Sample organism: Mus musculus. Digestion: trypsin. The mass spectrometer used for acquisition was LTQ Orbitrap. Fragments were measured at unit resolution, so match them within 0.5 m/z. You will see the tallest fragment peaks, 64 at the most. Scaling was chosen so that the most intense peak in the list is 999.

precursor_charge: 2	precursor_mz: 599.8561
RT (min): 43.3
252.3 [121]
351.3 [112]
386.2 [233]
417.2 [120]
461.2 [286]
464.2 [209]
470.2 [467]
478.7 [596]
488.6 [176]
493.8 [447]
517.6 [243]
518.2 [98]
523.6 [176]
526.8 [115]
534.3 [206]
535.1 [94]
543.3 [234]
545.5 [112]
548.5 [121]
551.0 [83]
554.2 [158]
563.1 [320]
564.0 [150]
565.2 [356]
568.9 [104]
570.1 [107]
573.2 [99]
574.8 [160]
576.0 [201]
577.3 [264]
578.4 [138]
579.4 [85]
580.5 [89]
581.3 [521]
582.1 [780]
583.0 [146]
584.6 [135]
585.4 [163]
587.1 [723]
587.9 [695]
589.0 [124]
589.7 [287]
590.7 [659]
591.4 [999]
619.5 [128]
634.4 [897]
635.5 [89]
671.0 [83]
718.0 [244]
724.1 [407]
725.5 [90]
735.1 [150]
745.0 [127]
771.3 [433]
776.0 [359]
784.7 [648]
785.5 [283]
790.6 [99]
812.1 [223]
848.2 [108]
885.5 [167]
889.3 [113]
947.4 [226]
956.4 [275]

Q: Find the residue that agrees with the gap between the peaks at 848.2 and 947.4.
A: The peaks are 99.2 apart, matching valine (V) with residue mass 99.1.

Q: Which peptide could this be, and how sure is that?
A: LEANHGLLVAR(+6.02)
Chance of being right: 0.99

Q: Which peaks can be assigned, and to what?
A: y2 at 252.3; y3 at 351.3; y7++ at 386.2; y4 at 464.2; y9++ at 478.7; y10++ at 543.3; b5 at 565.2; y5 at 577.3; precursor-H2O++ at 590.7; y6 at 634.4; y6 13C at 635.5; y7 at 771.3; b8 at 848.2; y8 at 885.5; b9 at 947.4; y9 at 956.4